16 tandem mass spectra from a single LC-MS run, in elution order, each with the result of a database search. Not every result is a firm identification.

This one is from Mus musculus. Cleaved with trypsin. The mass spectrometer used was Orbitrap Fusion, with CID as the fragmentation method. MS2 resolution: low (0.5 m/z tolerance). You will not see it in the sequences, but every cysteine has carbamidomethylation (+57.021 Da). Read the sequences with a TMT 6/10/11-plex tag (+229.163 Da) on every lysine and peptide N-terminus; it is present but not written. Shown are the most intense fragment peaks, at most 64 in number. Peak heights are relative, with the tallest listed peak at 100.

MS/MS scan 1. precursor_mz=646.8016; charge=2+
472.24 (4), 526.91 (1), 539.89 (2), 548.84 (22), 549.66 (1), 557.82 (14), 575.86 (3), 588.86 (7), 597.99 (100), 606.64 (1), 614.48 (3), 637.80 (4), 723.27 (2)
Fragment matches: y(4) at 472.24; precursor-98^2 at 597.99; precursor-18^2 at 637.80
Leading candidate: S[+79.9663]RTS[+79.9663]PVTR (prob. 0.35); alternatively SRT[+79.9663]S[+79.9663]PVTR (prob. 0.15)
The fragments leave the site open.

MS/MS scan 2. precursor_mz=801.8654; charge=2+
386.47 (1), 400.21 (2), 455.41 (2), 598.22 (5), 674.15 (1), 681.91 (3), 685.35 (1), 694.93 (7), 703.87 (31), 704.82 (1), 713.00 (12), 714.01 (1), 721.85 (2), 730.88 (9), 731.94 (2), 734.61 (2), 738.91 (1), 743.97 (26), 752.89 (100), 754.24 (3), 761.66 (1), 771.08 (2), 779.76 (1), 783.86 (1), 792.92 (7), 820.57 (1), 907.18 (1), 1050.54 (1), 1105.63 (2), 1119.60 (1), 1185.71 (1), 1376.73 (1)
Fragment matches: y(3) +PQR at 400.21; y(5) +PT at 598.22; y(7)-98 at 754.24; y(10)-98 at 1119.60; b(2)-98 at 455.41; b(4)-17 at 734.61; b(8)-98 at 1105.63; precursor-98^2 at 752.89; precursor-18^2 at 792.92
Leading candidate: RS[+79.9663]PTS[+79.9663]SPTPQR (prob. 0.65); alternatively RS[+79.9663]PTSS[+79.9663]PTPQR (prob. 0.20); alternatively RS[+79.9663]PT[+79.9663]SSPTPQR (prob. 0.15)
The fragments leave the site open.

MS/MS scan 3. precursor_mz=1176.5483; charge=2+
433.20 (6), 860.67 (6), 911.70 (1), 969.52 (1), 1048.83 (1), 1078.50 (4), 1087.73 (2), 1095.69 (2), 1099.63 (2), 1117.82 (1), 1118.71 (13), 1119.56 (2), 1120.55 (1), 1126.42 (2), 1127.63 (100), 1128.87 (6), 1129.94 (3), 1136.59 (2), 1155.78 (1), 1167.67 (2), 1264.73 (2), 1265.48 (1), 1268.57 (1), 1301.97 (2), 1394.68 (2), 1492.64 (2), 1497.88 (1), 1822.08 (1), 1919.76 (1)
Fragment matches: y(2) +GK at 433.20; y(6) at 860.67; b(9) at 1268.57; b(11) +SH at 1492.64; b(15) at 1919.76; b(8)-98 at 1099.63; b(11)-98 at 1394.68; precursor-98^2 at 1127.63
Leading candidate: S[+79.9663]NSQENVEASHPSQDGK (prob. 0.50); alternatively SNS[+79.9663]QENVEASHPSQDGK (prob. 0.40)
The fragments leave the site open.

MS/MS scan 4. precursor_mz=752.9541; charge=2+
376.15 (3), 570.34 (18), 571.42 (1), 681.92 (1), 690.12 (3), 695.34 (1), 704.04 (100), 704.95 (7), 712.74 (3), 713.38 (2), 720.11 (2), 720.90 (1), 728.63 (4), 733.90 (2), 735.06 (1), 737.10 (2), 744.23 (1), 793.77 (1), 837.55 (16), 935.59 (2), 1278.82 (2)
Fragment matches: y(3) +PPK at 570.34; b(6) at 935.59; b(6)-98 at 837.55; precursor-98^2 at 704.04; y(3) isotope at 571.42
Leading candidate: VAVVRT[+79.9663]PPK (prob. 0.85)
Elemental formula: C60[13C]8H120N15[15N]2O18P
Theoretical neutral mass: 1503.8944 Da
Bond coverage: 1 of 8

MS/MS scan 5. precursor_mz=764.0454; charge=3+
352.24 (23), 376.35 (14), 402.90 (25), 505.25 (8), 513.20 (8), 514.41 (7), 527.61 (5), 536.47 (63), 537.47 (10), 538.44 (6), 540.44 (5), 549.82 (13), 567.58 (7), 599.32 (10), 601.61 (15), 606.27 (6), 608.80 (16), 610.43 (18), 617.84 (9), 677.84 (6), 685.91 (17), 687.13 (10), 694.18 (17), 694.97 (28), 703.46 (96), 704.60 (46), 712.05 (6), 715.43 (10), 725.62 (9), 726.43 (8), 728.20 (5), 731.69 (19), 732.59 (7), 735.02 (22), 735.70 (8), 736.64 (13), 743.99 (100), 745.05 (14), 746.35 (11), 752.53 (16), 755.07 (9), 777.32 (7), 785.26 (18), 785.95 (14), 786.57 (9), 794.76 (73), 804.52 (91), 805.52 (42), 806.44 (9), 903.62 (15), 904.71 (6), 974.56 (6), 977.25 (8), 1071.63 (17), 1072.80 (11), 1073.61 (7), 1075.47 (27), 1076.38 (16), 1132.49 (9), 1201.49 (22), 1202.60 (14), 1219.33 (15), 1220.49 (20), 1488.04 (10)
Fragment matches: y(1) +K at 376.35; y(2) +E at 505.25; y(3) +T at 606.27; y(4) +P at 703.46; y(4)^2 at 352.24; y(5) +T at 804.52; y(5)^2 at 402.90; y(6) +V at 903.62; y(7) +A at 974.56; y(8) +P at 1071.63; y(8)^2 at 536.47; y(10)^2 +GS at 608.80; b(6) at 752.53; b(9) +S[+79.9663]GV at 1075.47; b(10) +G at 1132.49; b(11)^2 +S at 610.43; b(14)^2 +PAV at 743.99; b(15)^2 +T at 794.76; y(5)-18 at 786.57; b(11)-18 at 1201.49; b(14)-18^2 at 735.02; precursor-98^3 at 731.69; y(4) isotope at 704.60; y(5) isotope at 805.52; y(6) isotope at 904.71; y(8) isotope at 1072.80; b(9) isotope at 1076.38; b(11)-18 isotope at 1202.60
Leading candidate: SSSSSSS[+79.9663]GVGSPAVTPTEK (prob. 0.35); alternatively SSS[+79.9663]SSSSGVGSPAVTPTEK (prob. 0.15); alternatively SS[+79.9663]SSSSSGVGSPAVTPTEK (prob. 0.10); alternatively SSSSSS[+79.9663]SGVGSPAVTPTEK (prob. 0.10)
The fragments leave the site open.

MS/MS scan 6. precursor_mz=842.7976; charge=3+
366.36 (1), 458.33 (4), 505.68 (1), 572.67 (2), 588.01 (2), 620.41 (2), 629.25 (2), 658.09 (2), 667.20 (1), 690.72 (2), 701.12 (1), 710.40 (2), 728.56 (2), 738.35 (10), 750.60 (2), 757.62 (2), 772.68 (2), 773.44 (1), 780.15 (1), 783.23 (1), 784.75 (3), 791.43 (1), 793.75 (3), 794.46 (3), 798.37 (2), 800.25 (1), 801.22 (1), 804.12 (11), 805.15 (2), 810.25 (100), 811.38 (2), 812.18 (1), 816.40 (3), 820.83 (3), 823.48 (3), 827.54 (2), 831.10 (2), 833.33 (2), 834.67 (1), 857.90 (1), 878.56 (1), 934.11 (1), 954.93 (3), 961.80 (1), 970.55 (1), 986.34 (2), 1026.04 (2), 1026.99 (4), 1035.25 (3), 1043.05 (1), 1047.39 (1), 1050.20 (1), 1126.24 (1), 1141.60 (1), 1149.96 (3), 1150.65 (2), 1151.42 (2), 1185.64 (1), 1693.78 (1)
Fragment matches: y(9)^2 at 738.35; y(14)^2 at 1035.25; b(2) +LD at 458.33; y(5)-18 at 816.40; y(14)-98^2 at 986.34; y(14)-18^2 at 1026.04; b(15)-98^2 at 1026.99; precursor-98^3 at 810.25
Leading candidate: LDSPSRS[+79.9663]PSKVEVTEK (prob. 0.45); alternatively LDS[+79.9663]PSRSPSKVEVTEK (prob. 0.20); alternatively LDSPSRSPSKVEVT[+79.9663]EK (prob. 0.10); alternatively LDSPSRSPS[+79.9663]KVEVTEK (prob. 0.05)
The fragments leave the site open.

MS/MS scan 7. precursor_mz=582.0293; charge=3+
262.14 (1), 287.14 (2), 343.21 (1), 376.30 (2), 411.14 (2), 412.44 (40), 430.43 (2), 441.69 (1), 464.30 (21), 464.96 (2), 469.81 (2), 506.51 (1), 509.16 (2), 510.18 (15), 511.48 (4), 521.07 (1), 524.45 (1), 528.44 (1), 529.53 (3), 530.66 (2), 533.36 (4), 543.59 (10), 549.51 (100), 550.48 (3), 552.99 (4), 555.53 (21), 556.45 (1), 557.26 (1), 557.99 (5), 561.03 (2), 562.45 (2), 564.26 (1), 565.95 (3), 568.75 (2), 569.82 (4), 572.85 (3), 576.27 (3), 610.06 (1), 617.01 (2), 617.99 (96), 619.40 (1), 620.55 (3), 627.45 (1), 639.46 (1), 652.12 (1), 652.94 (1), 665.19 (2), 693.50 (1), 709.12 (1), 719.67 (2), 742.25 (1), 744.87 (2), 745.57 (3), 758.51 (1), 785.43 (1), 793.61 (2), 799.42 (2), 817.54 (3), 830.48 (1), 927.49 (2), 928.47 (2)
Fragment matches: y(4)^2 at 464.30; y(7)^2 +PPL at 617.99; b(2) +LS[+79.9663] at 510.18; b(5) +PPL at 817.54; y(7)^3 or b(2)-98 at 412.44; precursor-98^3 at 549.51; precursor-18^3 at 576.27
Leading candidate: LS[+79.9663]PPLPPKK (prob. 0.99)
Elemental formula: C71[13C]12H142N14[15N]3O20P
Theoretical neutral mass: 1743.0668 Da
Bond coverage: 2 of 8

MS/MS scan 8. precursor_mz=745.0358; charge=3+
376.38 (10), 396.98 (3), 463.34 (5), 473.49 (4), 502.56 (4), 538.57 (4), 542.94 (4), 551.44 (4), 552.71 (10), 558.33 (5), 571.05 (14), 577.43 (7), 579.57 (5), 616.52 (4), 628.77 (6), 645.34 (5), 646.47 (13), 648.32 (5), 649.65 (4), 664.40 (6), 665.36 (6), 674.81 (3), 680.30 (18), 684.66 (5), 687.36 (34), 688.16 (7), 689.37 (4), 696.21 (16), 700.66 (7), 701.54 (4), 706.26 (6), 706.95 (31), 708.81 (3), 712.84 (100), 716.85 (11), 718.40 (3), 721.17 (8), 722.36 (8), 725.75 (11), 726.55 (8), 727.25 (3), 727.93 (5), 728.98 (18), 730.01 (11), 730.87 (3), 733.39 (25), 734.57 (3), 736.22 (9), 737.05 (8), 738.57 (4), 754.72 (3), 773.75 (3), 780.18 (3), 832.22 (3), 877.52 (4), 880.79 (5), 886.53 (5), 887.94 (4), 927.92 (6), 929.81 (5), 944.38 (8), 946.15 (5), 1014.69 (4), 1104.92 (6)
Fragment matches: y(1) +K at 376.38; y(2) +S at 463.34; y(3) +N at 577.43; y(4) +S at 664.40; y(6) +S[+79.9663]L at 944.38; b(4) at 616.52; b(5) +A at 687.36; b(7) +AQ at 886.53; b(8) +Q at 1014.69; b(12)^2 at 728.98; y(4)-18 at 646.47; b(10)-18^2 at 571.05; b(12)-98^2 at 680.30; b(13)-98^2 at 736.22; precursor-98^3 at 712.84; b(5) isotope at 688.16
Leading candidate: SDIAAAQQSGMS[+79.9663]LSNSK (prob. 0.85); alternatively SDIAAAQQSGMSLS[+79.9663]NSK (prob. 0.10)
The fragments leave the site open.
Elemental formula: C83[13C]8H156N23[15N]2O35PS
Theoretical neutral mass: 2232.0863 Da
Bond coverage: 10 of 16

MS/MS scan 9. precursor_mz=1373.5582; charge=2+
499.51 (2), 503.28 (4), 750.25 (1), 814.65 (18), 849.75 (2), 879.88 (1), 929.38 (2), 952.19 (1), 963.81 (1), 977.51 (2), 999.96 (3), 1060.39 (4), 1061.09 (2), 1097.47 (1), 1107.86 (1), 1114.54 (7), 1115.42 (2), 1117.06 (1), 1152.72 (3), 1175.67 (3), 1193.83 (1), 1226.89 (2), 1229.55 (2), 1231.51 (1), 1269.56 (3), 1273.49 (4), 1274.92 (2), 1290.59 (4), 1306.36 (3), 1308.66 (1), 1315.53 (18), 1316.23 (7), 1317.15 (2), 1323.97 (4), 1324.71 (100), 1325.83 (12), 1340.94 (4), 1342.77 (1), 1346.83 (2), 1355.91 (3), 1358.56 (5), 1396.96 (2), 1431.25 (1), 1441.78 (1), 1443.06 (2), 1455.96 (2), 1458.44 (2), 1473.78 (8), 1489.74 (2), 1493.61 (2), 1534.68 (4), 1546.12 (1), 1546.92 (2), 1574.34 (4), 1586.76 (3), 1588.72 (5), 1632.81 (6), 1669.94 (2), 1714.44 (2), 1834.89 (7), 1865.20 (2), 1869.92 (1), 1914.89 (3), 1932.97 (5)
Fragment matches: y(6) at 814.65; y(9) +NAD at 1114.54; y(11) +ED at 1358.56; y(12) +D at 1473.78; y(13) +D at 1588.72; b(3) +SAD at 503.28; b(9) at 1273.49; b(12) +DED at 1632.81; b(15) +NAD at 1932.97; b(8)-98 at 1060.39; b(9)-98 at 1175.67; b(10)-98 at 1290.59; b(12)-98 at 1534.68; b(15)-98 at 1834.89; b(15)-18 at 1914.89; precursor-98^2 at 1324.71; y(9) isotope at 1115.42
Leading candidate: SADCSVQT[+79.9663]DDEDNADWEQPVR (prob. 0.98)
Elemental formula: C105[13C]4H166N30[15N]O48PS
Theoretical neutral mass: 2745.1064 Da
Bond coverage: 6 of 20

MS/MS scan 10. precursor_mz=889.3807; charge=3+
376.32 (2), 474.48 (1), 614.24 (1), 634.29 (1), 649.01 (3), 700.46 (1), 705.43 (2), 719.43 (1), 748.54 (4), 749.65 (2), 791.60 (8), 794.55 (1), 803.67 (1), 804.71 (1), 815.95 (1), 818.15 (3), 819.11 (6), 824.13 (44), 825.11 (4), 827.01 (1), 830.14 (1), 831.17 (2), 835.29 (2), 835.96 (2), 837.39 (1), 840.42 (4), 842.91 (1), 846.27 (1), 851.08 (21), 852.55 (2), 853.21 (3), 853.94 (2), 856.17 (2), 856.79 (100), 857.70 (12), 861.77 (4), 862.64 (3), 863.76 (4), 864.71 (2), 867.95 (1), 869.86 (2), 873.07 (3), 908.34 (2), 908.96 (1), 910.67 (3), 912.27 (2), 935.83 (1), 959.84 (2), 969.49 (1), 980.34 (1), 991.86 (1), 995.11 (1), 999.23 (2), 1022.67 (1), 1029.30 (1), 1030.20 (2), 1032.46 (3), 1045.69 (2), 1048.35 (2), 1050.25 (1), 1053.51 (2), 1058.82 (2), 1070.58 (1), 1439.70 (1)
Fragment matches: y(4) at 748.54; b(6) at 908.34; b(11)^2 at 819.11; y(11)-98^2 at 831.17; b(10)-98^2 at 705.43; b(12)-98^2 at 853.21; b(15)-98^2 at 1032.46; precursor-98^3 at 856.79; y(4) isotope at 749.65
Leading candidate: DETFGEYRS[+79.9663]LES[+79.9663]DNEEK (prob. 0.95)
Elemental formula: C101[13C]8H168N24[15N]2O47P2
Theoretical neutral mass: 2665.1239 Da
Bond coverage: 3 of 16

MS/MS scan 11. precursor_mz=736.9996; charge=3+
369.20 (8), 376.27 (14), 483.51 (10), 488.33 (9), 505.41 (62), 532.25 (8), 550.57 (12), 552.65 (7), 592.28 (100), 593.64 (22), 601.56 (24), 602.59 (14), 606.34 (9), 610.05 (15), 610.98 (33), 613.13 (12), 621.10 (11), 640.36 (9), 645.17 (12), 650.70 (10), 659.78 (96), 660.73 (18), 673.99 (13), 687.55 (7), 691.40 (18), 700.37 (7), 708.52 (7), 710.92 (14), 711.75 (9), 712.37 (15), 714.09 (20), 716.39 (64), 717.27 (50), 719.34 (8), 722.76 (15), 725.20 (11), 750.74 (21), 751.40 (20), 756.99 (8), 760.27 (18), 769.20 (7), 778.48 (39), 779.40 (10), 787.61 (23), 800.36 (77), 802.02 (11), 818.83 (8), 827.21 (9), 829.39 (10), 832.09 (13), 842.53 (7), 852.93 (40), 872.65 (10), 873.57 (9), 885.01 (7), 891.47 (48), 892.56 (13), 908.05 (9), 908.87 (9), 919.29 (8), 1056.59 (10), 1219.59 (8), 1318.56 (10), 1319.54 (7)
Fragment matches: y(3) +NSR at 376.27; y(4) +E at 505.41; y(5) +S at 592.28; y(6) +V at 691.40; y(7) +S at 778.48; y(8) +L at 891.47; b(4) at 700.37; b(8) at 1056.59; b(9) +Y at 1219.59; b(10) +V at 1318.56; b(10)^2 at 659.78; b(11)^2 +L at 716.39; b(14)^2 +SVS at 852.93; y(4)-17 at 488.33; b(5)-18 at 769.20; b(12)-98^2 at 710.92; b(13)-18^2 at 800.36; y(7) isotope at 779.40; y(8) isotope at 892.56; b(10) isotope at 1319.54
Leading candidate: DS[+79.9663]STSPGDYVLSVSENSR (prob. 0.35); alternatively DSS[+79.9663]TSPGDYVLSVSENSR (prob. 0.30); alternatively DSSTS[+79.9663]PGDYVLSVSENSR (prob. 0.25); alternatively DSST[+79.9663]SPGDYVLSVSENSR (prob. 0.05)
The fragments leave the site open.

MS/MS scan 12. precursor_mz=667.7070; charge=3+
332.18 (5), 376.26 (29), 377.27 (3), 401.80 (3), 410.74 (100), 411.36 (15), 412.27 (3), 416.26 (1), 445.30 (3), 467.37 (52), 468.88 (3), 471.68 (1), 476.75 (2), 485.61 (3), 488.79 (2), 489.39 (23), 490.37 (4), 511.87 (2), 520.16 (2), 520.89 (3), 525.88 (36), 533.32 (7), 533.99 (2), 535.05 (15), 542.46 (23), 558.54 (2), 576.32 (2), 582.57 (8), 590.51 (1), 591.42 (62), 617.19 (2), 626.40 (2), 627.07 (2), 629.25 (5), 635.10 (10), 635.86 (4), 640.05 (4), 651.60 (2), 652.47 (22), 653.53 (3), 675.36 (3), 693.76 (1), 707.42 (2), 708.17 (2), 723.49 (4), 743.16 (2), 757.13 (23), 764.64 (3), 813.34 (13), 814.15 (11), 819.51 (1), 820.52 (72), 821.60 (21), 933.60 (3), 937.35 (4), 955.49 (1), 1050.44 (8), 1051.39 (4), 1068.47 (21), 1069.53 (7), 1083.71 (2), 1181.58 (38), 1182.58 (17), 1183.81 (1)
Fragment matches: y(1) +K at 376.26; y(2) +L at 489.39; y(3) +Y at 652.47; y(4) +A at 723.49; y(5) +P at 820.52; y(5)^2 at 410.74; y(6) +L at 933.60; y(6)^2 at 467.37; b(2) +SV at 416.26; b(7) at 955.49; b(8) +I at 1068.47; b(8)^2 at 535.05; b(9) +L at 1181.58; b(9)^2 at 591.42; b(10)^2 +P at 640.05; b(11)^2 +A at 675.36; b(12)^2 +Y at 757.13; b(13)^2 +L at 813.34; b(8)-18^2 at 525.88; b(9)-98 at 1083.71; b(9)-98^2 at 542.46; b(9)-18^2 at 582.57; b(13)-98^2 at 764.64; precursor-98^3 at 635.10; y(1) isotope at 377.27; y(2) isotope at 490.37; y(3) isotope at 653.53; y(5) isotope at 821.60; b(8) isotope at 1069.53; b(9) isotope at 1182.58
Leading candidate: SVSTS[+79.9663]PSILPAYLK (prob. 0.75); alternatively SVST[+79.9663]SPSILPAYLK (prob. 0.15); alternatively SVS[+79.9663]TSPSILPAYLK (prob. 0.10)
The fragments leave the site open.

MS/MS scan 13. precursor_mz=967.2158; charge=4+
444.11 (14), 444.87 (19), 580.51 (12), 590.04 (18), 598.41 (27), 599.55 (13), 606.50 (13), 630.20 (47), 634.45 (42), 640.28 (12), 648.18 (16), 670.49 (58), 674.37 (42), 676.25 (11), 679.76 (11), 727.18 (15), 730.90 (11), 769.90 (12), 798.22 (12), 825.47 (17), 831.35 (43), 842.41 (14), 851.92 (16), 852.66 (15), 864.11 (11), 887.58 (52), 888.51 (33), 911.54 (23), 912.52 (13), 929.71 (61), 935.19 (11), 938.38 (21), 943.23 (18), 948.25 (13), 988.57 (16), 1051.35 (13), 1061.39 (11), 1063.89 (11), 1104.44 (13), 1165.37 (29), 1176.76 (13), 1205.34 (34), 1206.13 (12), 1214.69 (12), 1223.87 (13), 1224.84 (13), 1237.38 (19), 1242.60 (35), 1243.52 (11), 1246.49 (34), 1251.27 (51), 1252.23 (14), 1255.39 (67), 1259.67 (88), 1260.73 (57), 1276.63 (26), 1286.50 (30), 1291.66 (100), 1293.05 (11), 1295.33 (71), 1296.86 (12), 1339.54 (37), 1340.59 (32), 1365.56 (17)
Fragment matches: y(6) at 606.50; y(9) +PPS at 887.58; y(13) at 1259.67; y(23)^2 at 1176.76; y(24)^2 +G at 1205.34; b(4) at 598.41; b(6) +ED at 842.41; b(10) at 1214.69; b(20)^2 at 1104.44; b(4)-18 at 580.51; b(7)-18 at 911.54; b(24)-18^2 at 1295.33; y(19)^2 or b(7) at 929.71; b(4) isotope at 599.55; y(9) isotope at 888.51; b(7)-18 isotope at 912.52; y(13) isotope at 1260.73
Leading candidate: VGLVEDSPSTAGDGDDS[+79.9663]PVVSLTVPSTSPPSSSGLSR (prob. 0.40); alternatively VGLVEDSPSTAGDGDDSPVVS[+79.9663]LTVPSTSPPSSSGLSR (prob. 0.15); alternatively VGLVEDS[+79.9663]PSTAGDGDDSPVVSLTVPSTSPPSSSGLSR (prob. 0.10); alternatively VGLVEDSPSTAGDGDDSPVVSLTVPSTS[+79.9663]PPSSSGLSR (prob. 0.05)
The fragments leave the site open.

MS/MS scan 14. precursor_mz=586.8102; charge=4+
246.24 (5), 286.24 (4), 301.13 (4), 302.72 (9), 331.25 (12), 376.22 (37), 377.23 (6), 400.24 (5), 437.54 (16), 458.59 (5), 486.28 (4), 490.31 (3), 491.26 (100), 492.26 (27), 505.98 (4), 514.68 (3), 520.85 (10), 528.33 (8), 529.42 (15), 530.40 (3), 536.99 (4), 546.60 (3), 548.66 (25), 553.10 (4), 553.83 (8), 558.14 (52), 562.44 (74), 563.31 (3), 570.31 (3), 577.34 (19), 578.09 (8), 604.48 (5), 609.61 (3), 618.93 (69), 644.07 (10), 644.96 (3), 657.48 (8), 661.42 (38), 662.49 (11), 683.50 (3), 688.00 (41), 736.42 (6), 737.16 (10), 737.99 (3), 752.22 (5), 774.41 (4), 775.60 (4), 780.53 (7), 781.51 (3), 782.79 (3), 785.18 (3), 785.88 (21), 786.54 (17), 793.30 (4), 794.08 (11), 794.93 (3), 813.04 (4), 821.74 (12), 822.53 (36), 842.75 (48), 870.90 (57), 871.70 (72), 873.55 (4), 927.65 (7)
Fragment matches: y(1) +K at 376.22; y(2) +D at 491.26; y(3) +L at 604.48; y(3)^2 at 302.72; y(4) +G at 661.42; y(4)^2 at 331.25; y(5) +L at 774.41; y(9)^2 at 644.07; y(12)^2 +GES at 780.53; b(11)^2 at 736.42; b(12)^2 +V at 785.88; b(13)^2 +L at 842.75; b(14)^2 +G at 870.90; b(15)^2 +L at 927.65; b(10)-98^2 at 618.93; b(12)-98^2 at 737.16; y(6)^2 or b(7)-98^2 at 437.54; y(12)^3 or b(8)-18^2 at 520.85; b(9)-18^2 or y(14)-18^3 at 577.34; precursor-98^4 at 562.44; y(1) isotope at 377.23; y(2) isotope at 492.26; y(4) isotope at 662.49
Leading candidate: SLS[+79.9663]TSGESLYHVLGLDK (prob. 0.35); alternatively S[+79.9663]LSTSGESLYHVLGLDK (prob. 0.20); alternatively SLSTS[+79.9663]GESLYHVLGLDK (prob. 0.20); alternatively SLST[+79.9663]SGESLYHVLGLDK (prob. 0.15)
The fragments leave the site open.

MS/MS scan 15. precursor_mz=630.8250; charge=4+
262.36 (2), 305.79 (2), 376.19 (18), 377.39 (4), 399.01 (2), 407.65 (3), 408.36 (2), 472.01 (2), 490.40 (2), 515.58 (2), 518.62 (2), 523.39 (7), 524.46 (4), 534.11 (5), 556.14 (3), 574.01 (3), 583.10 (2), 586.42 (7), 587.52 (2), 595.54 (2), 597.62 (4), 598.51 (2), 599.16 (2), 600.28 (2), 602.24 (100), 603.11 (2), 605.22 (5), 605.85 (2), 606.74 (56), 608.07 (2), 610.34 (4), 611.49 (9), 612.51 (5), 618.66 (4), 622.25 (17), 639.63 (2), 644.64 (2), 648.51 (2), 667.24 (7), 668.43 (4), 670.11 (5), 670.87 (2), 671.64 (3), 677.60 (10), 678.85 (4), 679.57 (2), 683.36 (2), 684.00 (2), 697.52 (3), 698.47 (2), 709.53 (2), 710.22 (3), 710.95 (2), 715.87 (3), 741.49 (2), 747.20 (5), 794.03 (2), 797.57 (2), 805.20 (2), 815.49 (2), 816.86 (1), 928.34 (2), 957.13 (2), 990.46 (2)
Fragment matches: y(1) +K at 376.19; y(2) +F at 523.39; y(3) +S at 610.34; y(4) +G at 667.24; y(9)^2 at 622.25; y(10)^2 +I at 678.85; precursor-98^4 at 606.74; y(1) isotope at 377.39; y(4) isotope at 668.43
Leading candidate: LGGDVS[+79.9663]PTQIDVSQFGSFK (prob. 0.85); alternatively LGGDVSPT[+79.9663]QIDVSQFGSFK (prob. 0.15)
The fragments leave the site open.
Elemental formula: C104[13C]8H177N24[15N]2O37P
Theoretical neutral mass: 2519.2715 Da
Bond coverage: 6 of 18

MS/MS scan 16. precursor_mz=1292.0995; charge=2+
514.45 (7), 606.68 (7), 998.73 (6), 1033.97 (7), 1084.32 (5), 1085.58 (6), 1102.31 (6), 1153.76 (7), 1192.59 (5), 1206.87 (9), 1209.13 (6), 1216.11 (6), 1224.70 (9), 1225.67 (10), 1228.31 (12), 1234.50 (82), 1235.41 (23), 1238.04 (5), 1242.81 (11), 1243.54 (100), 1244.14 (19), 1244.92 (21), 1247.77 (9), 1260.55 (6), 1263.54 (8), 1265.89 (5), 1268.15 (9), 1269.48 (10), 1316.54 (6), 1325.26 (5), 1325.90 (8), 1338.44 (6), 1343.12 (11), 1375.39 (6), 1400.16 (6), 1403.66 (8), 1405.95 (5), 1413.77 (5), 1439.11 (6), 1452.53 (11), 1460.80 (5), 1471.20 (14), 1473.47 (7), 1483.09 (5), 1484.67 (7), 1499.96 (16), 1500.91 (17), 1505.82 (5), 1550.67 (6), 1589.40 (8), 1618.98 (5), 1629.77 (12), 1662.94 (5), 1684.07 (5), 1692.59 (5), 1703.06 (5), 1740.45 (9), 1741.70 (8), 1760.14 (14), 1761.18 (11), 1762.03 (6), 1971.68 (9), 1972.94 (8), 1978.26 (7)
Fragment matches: y(12) at 1499.96; y(16) at 1971.68; b(8) at 1084.32; b(4)-98 at 514.45; precursor-98^2 at 1243.54; y(12) isotope at 1500.91
Leading candidate: GASS[+79.9663]PDMEPSYGGGLFDMVK (prob. 0.75); alternatively GAS[+79.9663]SPDMEPSYGGGLFDMVK (prob. 0.15)
The fragments leave the site open.